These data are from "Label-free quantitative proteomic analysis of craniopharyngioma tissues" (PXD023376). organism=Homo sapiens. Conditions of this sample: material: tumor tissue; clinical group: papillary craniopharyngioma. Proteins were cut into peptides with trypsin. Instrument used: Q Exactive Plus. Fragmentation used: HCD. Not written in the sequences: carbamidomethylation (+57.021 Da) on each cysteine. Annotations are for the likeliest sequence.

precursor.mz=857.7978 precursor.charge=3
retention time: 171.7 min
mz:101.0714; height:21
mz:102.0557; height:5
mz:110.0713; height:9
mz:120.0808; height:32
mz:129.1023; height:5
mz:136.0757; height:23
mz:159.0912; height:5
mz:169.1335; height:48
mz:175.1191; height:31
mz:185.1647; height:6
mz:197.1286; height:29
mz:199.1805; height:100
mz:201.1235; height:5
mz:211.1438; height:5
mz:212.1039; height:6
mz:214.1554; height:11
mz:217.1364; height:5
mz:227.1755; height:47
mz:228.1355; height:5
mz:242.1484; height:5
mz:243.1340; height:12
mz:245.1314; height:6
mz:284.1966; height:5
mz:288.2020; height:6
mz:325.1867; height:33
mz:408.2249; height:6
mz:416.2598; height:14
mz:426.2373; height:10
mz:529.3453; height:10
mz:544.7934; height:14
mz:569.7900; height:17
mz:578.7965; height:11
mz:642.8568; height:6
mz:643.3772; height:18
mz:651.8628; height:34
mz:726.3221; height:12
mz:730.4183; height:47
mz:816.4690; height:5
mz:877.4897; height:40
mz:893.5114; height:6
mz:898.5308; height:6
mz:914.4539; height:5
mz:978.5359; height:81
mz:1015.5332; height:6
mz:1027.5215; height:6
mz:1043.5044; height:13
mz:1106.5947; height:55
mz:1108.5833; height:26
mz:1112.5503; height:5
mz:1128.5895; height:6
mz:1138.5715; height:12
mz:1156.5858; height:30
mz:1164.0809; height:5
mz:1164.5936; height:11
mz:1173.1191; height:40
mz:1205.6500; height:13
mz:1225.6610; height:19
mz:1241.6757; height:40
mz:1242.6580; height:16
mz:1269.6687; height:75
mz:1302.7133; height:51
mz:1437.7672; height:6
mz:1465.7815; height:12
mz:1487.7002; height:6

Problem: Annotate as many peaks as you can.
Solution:
y1 +R 175.12
y2 +I 288.20
y3 +Q 416.26
y4 +L 529.35
y6 +SN 730.42
y7 +F 877.49
y8 +T 978.54
y9 +Q 1106.59
y10 +V 1205.65
y11 +P 1302.71
y11 2+ 651.86
y15 2+ 893.51
y19 2+ 1108.58
y20 2+ +E 1173.12
b2 +LL 227.18
b10 1156.59
b10 2+ 578.80
b11 +I 1269.67
b13 +PV 1465.78
y9-H2O 2+ 544.79
y11-H2O 2+ 642.86
y20-NH3 2+ 1164.59
b10-H2O 1138.57
b10-H2O 2+ 569.79
a2 199.18
a10 1128.59
a11 1241.68
internal PV-CO 169.13
internal PV 197.13
internal IP 211.14
internal LQ-CO 214.16
internal VQ 228.14
internal LQ 242.15
internal LE 243.13
internal PVQ 325.19
internal PVQT 426.24
Imm-Q 101.07
Imm-E 102.06
Imm-F 120.08

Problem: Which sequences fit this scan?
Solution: LLEGEEN(deam)RITIPVQTFSNLQIR
Confidence: 0.95

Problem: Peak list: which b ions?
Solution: b2, b10, b11 and b13.

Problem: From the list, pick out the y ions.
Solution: y1, y2, y3, y4, y6, y7, y8, y9, y10, y11, y15, y19 and y20.

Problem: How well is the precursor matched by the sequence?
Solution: Referenced to the computed m/z of 857.7974, the error is +0.4 ppm.

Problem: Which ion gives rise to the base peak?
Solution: Ion a2 is the peak at m/z 199.1805: the first 2 residues (LL), charge 1+, minus CO.